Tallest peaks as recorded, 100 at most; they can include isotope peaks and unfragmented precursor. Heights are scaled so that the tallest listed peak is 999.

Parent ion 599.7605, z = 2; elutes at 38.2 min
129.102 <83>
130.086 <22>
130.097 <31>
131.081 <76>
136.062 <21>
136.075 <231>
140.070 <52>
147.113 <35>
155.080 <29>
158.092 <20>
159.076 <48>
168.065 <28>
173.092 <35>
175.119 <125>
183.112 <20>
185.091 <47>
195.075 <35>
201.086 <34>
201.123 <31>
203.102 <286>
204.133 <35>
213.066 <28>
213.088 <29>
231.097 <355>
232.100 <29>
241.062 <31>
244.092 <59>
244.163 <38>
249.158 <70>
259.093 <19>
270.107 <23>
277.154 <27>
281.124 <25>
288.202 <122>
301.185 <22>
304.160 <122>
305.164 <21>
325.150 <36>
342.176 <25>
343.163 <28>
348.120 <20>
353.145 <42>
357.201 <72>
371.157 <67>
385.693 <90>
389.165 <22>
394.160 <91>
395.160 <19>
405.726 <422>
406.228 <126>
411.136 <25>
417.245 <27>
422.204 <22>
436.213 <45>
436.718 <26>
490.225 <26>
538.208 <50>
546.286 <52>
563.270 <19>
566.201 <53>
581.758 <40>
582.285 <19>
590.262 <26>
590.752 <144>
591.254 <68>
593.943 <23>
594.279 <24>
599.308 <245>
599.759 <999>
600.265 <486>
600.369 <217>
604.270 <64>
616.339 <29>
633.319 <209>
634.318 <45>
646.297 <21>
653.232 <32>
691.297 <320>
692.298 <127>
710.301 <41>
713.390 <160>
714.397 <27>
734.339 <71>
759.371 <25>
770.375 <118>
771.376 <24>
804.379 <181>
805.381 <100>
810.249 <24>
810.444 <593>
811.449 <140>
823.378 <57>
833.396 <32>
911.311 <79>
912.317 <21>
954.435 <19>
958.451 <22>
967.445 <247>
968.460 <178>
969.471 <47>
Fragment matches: 158.092 y1-NH3, 175.119 y1, 213.066 a2, 241.062 b2, 288.202 y2, 385.693 y6++, 411.136 b4-H2O, 417.245 y3, 436.213 y7++, 436.718 y7++ isotope, 538.208 a5, 546.286 y4, 566.201 b5, 590.752 precursor-H2O++, 591.254 precursor-H2O++ isotope, 599.759 precursor++, 600.265 precursor++ isotope, 633.319 y5, 634.318 y5 isotope, 653.232 b6, 770.375 y6, 771.376 y6 isotope, 911.311 b8, 912.317 b8 isotope, 958.451 y8
Rank 1: C(pyrocam)PSTHSEELR - leaning
Neutral mass: 1197.506 Da

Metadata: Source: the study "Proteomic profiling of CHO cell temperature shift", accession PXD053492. Taxon: Cricetulus griseus. Sample conditions: strain: CHO-K1 (monoclonal antibody producing); material: cells; medium: SFM-II; treatment: temperature shift to 31 °C. Protease: trypsin. Fragmentation: HCD; instrument: Orbitrap Eclipse.